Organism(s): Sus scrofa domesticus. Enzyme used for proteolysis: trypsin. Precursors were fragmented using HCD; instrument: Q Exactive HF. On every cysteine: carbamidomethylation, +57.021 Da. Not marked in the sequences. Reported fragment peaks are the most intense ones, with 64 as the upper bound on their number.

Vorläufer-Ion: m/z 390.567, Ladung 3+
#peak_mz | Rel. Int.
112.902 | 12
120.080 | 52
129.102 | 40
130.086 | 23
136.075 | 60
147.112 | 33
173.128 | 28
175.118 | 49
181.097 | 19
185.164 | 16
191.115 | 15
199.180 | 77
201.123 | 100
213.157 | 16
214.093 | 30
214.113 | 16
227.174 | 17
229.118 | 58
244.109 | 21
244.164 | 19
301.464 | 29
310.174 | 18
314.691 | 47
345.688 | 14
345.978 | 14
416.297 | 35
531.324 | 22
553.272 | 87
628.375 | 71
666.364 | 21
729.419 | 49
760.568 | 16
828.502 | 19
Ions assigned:
m/z 175.118: y1
m/z 416.297: y3
m/z 531.324: y4
m/z 628.375: y5
m/z 314.691: y5^2+
m/z 729.419: y6
m/z 828.502: y7
m/z 229.118: b2
m/z 201.123: a2
Interpretation: LDLVTPDLKR
Posterior probability: 0.99
Mods: none | Elemental formula: C52H92N14O16 | Calculated mass: 1168.6816 Da | Intensity explained: 39% | Backbone bonds with an ion: 7 of 9 | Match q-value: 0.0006 | Neutral mass: 1168.679 Da